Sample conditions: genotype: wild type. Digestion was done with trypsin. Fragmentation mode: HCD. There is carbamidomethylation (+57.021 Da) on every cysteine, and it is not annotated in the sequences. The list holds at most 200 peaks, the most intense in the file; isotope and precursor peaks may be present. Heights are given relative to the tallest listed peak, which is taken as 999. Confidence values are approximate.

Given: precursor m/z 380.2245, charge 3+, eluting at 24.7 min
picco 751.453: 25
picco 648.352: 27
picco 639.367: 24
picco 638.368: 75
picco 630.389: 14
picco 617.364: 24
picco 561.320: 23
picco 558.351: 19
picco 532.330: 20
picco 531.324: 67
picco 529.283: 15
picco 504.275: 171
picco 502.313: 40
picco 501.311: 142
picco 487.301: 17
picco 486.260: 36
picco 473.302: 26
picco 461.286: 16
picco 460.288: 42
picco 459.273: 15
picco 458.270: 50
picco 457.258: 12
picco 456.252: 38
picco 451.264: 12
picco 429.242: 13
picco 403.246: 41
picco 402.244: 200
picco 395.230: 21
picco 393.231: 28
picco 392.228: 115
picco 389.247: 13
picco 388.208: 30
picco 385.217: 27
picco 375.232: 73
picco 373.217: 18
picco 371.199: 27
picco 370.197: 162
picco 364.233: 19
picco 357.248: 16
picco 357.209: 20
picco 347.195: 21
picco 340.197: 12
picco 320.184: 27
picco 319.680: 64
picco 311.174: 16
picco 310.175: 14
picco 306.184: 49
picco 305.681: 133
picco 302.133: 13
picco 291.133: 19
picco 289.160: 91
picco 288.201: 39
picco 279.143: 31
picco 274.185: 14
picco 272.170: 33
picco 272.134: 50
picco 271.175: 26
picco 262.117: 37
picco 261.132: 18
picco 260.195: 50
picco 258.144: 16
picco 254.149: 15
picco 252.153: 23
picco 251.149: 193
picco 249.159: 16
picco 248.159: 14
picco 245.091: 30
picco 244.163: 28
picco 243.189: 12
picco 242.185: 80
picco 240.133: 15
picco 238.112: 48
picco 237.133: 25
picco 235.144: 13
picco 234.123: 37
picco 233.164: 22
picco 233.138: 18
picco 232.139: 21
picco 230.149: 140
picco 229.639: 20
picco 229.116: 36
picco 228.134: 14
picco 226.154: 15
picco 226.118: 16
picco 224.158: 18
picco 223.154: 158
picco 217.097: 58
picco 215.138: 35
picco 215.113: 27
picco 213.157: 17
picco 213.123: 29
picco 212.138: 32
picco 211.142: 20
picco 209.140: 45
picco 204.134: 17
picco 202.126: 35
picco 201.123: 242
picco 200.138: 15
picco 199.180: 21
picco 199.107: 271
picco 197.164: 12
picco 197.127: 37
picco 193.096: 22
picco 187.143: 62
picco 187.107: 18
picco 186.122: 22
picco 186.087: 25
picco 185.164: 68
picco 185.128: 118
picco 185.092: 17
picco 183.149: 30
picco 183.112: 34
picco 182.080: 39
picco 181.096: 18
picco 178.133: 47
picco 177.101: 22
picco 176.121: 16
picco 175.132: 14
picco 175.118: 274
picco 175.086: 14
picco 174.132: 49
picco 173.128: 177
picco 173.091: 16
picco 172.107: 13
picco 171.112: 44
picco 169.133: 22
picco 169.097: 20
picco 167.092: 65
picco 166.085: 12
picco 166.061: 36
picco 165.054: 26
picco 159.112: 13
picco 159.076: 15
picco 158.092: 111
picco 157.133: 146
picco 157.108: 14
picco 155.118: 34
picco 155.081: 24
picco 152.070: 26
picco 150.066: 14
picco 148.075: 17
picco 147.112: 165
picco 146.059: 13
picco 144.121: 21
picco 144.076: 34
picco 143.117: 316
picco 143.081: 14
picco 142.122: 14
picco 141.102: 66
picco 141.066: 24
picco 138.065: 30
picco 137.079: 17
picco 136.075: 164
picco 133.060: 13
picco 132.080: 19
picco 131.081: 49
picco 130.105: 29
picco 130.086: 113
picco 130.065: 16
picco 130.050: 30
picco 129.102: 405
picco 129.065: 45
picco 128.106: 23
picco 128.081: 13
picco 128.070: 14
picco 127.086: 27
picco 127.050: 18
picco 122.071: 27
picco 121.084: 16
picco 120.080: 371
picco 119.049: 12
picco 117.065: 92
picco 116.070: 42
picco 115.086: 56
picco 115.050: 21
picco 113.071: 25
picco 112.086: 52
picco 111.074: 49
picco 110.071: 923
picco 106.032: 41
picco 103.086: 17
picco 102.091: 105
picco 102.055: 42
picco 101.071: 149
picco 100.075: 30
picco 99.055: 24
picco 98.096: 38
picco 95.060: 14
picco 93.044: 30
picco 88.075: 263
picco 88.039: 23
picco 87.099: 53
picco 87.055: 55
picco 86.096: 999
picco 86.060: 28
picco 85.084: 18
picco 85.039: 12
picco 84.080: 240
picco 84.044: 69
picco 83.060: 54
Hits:
#1 HIHLHVLGGR	firm
Intensity explained: 34%; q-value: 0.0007; Measured neutral mass: 1137.652 Da; Residues the ladder does not order: H1-I2
Fragment ions:
- 86.096: imm L/I
- 87.099: imm L/I 13C
- 110.071: imm H
- 111.074: imm H 13C
- 112.086: imm R-NH3
- 157.108: y1-H2O
- 158.092: y1-NH3
- 175.118: y1
- 176.121: y1 13C
- 215.113: y2-NH3
- 223.154: a2
- 224.158: a2 13C
- 228.134: internal LGG
- 232.139: y2
- 233.138: b2-H2O
- 251.149: b2
- 252.153: b2 13C
- 272.134: y3-NH3
- 289.160: y3
- 311.174: y6-NH3++
- 319.680: b5++
- 320.184: b5++ 13C
- 364.233: internal IHL
- 370.197: b3-H2O
- 371.199: b3-H2O 13C
- 385.217: y4-NH3
- 388.208: b3
- 402.244: y4
- 403.246: y4 13C
- 501.311: y5
- 502.313: y5 13C
- 638.368: y6
- 639.367: y6 13C
- 751.453: y7